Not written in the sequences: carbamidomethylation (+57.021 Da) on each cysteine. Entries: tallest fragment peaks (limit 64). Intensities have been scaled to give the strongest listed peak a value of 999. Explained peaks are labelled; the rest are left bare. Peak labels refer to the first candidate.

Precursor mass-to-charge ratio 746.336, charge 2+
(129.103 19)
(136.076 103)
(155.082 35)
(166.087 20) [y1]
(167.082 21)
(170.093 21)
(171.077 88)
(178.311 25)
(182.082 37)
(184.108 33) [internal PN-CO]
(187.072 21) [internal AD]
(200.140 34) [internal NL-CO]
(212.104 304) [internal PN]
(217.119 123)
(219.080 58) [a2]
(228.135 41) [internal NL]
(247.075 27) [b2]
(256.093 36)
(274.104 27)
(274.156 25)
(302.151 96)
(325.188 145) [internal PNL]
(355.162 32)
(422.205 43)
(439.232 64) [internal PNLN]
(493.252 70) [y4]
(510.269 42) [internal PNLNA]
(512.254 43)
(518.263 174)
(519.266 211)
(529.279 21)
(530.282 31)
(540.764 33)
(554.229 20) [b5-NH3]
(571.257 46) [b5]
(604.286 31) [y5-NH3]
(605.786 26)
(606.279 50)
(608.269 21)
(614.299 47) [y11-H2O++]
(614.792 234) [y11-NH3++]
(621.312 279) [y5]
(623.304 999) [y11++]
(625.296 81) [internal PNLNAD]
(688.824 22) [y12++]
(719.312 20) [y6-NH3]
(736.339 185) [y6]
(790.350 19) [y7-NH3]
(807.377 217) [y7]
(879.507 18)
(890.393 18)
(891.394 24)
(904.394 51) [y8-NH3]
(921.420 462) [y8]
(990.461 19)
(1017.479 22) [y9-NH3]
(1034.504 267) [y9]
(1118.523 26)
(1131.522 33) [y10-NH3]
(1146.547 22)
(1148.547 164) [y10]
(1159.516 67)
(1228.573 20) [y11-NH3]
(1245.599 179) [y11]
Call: N[Deamidated]MPNLNADQRNGF [secure, 99%]
Molecular formula: C61H94N20O22S; Explained intensity: 73%; Bonds covered: 10 of 12; Taxon: Staphylococcus aureus; Observed mass: 1490.657 Da; Order not shown by the fragments: R10-G12

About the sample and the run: The sample was obtained from Homo sapiens. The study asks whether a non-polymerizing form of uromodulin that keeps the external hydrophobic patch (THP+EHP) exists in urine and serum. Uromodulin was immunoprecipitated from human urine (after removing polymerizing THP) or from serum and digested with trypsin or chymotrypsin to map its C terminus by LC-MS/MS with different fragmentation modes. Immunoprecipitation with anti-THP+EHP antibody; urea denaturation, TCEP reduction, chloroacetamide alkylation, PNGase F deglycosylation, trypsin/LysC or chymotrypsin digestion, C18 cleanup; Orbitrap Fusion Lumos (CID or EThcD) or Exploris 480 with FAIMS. Sample conditions: method: Orbitrap Fusion Lumos, chymotrypsin digest, EThcD. Proteolytic enzyme: chymotrypsin. Fragmentation was carried out by HCD.